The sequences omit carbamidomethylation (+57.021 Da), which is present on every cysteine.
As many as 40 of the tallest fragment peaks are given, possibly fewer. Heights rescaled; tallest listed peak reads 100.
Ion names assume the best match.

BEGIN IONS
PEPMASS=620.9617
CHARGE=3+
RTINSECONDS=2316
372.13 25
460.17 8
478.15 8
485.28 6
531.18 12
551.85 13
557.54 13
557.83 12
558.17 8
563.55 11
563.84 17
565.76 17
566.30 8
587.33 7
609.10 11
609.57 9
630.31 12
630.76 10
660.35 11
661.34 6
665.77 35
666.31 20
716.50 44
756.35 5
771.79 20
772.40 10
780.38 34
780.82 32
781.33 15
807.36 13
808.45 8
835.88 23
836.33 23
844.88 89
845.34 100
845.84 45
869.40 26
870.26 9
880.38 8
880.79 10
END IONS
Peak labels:
y15++ 845.34
y13++ 716.50
y12++ or b12++ 665.77
y14++ 780.38
y10++ 565.76
y15+++ 563.84
y7 807.36
y5 or b5 531.18
y11++ 630.31
y6 660.35
y16++ 880.79
y4 460.17
y16+++ 587.33
y6 isotope 661.34
ID: TAEQTAESHVFEADVAR, probability 0.99
PTMs: none | Error: -0.9 ppm | Share of listed intensity explained: 41% | Observed mass: 1859.863 Da

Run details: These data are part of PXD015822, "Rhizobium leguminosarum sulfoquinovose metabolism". The biological source of the sample is Rhizobium cf. leguminosarum. Sample details: material: whole cell lysate; treatment: sulfoquinovose. Peptides were produced with trypsin as the protease. The fragmentation method was CID, and the measurements were made on LTQ Orbitrap Elite. Fragment tolerance: 0.5 m/z.